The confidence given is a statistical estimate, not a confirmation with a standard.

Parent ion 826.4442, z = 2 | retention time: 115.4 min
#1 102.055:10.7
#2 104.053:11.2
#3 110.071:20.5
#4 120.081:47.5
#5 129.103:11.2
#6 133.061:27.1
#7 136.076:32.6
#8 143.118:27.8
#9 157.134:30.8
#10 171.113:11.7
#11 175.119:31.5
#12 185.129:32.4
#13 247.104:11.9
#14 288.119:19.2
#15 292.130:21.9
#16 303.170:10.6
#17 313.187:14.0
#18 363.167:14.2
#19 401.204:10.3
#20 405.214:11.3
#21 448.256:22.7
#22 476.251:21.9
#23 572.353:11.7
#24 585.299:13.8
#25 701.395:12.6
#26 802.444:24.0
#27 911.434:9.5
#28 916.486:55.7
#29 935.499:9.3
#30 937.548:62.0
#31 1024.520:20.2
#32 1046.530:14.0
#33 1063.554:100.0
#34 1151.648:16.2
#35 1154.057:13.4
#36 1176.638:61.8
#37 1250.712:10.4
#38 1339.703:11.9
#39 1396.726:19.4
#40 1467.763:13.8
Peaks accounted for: {"y1+": 175.119, "y5+": 572.353, "y6+": 701.395, "y7+": 802.444, "y8+": 916.486, "y9+": 1063.554, "y10+": 1176.638, "y11+": 1339.703, "y12+": 1396.726, "y13+": 1467.763, "b2+": 185.129, "b4+": 313.187, "b5+": 476.251, "y9-NH3+": 1046.530, "a2+": 157.134, "a5+": 448.256, "int. AGY": 292.130, "int. FNT": 363.167, "int. LAGY": 405.214, "imm(E)": 102.055, "imm(F)": 120.081, "imm(Y)": 136.076}
Peptide: ALAGYLFNTENAIVR
ID confidence: 99%
Formula: C75H118N20O22; Explained intensity: 66%; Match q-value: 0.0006

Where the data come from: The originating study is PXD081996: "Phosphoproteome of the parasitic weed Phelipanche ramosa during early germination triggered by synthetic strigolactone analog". Peptides were generated by digestion with trypsin. Run on Orbitrap Exploris 240, fragmented with HCD.